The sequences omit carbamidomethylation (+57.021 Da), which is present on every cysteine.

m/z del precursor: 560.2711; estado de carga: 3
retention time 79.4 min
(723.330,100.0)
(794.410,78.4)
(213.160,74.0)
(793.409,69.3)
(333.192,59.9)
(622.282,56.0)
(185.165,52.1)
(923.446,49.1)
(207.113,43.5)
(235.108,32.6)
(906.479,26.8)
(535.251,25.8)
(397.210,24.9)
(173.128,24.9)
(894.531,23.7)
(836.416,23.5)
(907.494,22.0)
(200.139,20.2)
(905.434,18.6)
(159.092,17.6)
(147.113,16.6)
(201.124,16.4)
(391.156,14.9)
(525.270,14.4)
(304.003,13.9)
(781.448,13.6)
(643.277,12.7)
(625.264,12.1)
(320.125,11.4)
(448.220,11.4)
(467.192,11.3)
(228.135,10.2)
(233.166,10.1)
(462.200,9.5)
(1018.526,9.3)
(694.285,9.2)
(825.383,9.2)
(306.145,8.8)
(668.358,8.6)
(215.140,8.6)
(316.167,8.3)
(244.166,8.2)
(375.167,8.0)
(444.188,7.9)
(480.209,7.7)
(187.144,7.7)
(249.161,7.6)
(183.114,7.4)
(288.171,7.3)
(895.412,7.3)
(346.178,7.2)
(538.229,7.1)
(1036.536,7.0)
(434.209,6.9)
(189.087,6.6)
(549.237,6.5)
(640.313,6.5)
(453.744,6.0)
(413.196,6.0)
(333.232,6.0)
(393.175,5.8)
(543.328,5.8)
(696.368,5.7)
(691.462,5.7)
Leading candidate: YAASSYLSLTSSDWK [99%]
PTMs: none | Monoisotopic mass: 1677.7886 Da | Bonds covered: 13 of 14 | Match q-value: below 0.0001
Fragment annotation: y1 = 147.113 | imm(W) = 159.092 | internal-LS-CO = 173.128 | internal-LS-H2O = 183.114 | internal-LT-CO = 187.144 | internal-TS = 189.087 | internal-LS = 201.124 | a2 = 207.113 | internal-LT = 215.140 | b2 = 235.108 | b3 = 306.145 | y2-NH3 = 316.167 | y2 = 333.192 | b4-H2O = 375.167 | b4 = 393.175 | y3 = 448.220 | b5-H2O = 462.200 | b5 = 480.209 | y4 = 535.251 | y5 = 622.282 | b6-H2O = 625.264 | b6 = 643.277 | y6 = 723.330 | b8-H2O = 825.383 | y7 = 836.416 | y8-H2O = 905.434 | y8 = 923.446 | y9-H2O = 1018.526 | y9 = 1036.536

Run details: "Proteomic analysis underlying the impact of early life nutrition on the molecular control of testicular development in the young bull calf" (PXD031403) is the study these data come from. Material from Bos taurus was analysed. Recorded for this sample: material: testes parenchyma. Enzymatic digestion was performed using trypsin. Recorded with HCD fragmentation (instrument: Q Exactive).